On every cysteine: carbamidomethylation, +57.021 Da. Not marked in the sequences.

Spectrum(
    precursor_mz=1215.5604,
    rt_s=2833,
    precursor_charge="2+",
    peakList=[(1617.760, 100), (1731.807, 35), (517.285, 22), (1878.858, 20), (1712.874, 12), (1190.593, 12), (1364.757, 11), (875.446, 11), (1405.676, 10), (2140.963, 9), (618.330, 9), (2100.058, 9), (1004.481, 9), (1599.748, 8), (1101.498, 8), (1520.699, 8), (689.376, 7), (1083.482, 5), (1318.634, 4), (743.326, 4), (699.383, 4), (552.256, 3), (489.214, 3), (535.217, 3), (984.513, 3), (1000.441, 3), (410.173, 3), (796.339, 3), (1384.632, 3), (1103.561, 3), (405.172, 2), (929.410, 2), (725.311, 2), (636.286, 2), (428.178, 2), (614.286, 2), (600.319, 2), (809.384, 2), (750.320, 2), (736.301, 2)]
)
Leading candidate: W[+3.9949]VDFFNPDSQSVEWATPWSK 85%
Elemental formula: C114H152N26O34 | Calculated mass: 2429.0964 Da | Mass error: +4.0 ppm | Share of listed intensity explained: 76% | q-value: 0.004 | Precursor neutral mass: 2429.106 Da | Stretches of unproven order: W1-V2, W14-A15, P17-K20
Fragment annotation: 517.285 = y4 | 618.330 = y5 | 875.446 = y7 | 1004.481 = y8 | 1103.561 = y9 | 1190.593 = y10 | 1318.634 = y11 | 1405.676 = y12 | 1520.699 = y13 | 1617.760 = y14 | 809.384 = y14++ | 1731.807 = y15 | 1878.858 = y16 | 2140.963 = y18 | 405.172 = b3 | 552.256 = b4 | 600.319 = y5-H2O | 1599.748 = y14-H2O | 796.339 = b6-NH3 | 410.173 = internal DFF | 428.178 = internal PDSQ

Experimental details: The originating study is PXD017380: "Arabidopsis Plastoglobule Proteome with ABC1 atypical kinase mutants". The origin of the sample is Arabidopsis thaliana. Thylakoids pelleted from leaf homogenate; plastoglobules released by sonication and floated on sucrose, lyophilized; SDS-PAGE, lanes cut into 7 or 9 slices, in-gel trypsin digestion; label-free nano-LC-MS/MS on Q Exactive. Conditions of this sample: strain: Col-0; time: 2.5 weeks growth; medium: soil, 16 hour photoperiod. Peptides were generated by digestion with trypsin. Mass spectrometer: Q Exactive.